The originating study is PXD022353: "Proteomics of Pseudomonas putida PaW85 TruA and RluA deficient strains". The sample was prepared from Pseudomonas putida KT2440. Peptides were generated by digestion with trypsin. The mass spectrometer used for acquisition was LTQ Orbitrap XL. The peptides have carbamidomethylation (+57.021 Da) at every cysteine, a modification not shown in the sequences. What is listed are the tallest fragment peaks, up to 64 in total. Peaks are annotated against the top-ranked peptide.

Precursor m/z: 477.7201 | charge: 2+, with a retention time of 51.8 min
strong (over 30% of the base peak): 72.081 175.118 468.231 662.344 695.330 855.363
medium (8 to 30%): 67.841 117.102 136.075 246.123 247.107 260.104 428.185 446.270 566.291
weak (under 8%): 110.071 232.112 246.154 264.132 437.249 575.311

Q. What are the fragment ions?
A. 175.12 [y1], 437.25 [y3], 566.29 [y4], 695.33 [y5], 855.36 [y6], 428.19 [y6++], 260.10 [b2], 232.11 [a2], 72.08 [immonium V], 136.08 [immonium Y]

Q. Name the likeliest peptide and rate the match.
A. VCEEYVR (99%)

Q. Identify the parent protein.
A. 2-dehydro-3-deoxyphosphooctonate aldolase 1 (kdsA1, Q88MG0), residues 37 to 43.

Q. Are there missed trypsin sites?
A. Zero missed sites.

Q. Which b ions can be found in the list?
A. b2.

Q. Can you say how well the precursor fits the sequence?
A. m/z (calc) = 477.7211; error = -2.1 ppm.